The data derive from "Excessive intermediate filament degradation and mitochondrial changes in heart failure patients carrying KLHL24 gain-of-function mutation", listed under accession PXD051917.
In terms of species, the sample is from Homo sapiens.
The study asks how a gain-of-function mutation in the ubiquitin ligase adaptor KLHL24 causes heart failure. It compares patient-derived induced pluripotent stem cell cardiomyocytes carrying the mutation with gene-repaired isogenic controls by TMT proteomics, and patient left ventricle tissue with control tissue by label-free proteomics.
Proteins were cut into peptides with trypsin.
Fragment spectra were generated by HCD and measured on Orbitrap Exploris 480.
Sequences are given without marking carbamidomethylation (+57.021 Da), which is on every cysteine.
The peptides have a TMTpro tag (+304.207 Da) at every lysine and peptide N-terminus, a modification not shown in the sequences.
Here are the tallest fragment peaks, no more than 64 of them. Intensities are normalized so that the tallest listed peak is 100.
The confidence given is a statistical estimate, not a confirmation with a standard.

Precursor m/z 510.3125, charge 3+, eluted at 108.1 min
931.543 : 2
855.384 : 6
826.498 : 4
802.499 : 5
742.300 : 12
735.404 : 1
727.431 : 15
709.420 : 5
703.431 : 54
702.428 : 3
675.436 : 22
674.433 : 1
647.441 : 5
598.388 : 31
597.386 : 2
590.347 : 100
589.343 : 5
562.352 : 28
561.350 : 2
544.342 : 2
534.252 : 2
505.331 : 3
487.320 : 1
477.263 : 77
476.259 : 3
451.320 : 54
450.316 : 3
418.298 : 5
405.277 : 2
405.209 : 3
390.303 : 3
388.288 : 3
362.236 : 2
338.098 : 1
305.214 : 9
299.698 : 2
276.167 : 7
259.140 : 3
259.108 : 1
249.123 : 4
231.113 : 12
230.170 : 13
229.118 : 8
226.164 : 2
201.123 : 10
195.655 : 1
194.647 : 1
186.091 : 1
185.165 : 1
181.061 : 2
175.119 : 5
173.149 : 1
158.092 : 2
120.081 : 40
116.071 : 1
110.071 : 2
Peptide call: GDLIVEFK, 99%
Mods: only the fixed ones | Formula: C59[13C]14H119N11[15N]4O19 | Monoisotopic mass: 1527.9158 Da | Mass error: -0.1 ppm | Matched intensity: 79% | Cleavages seen: 7 of 7 | Protein: DnaJ homolog subfamily B member 5 (DNAJB5, O75953) | Location: 319-326 | Residues whose order the peaks leave open: none
Fragment matches:
ion	m/z
imm F	120.081
DL-CO internal	201.123
y1(2+)	226.164
DL internal	229.118
y2(2+)	299.698
tag ion	305.214
b1	362.236
y1	451.320
b2	477.263
a3	562.352
b3	590.347
y2	598.388
a4	675.436
b4	703.431
y3-H2O	709.420
y3	727.431
b5	802.499
y4	826.498
b6	931.543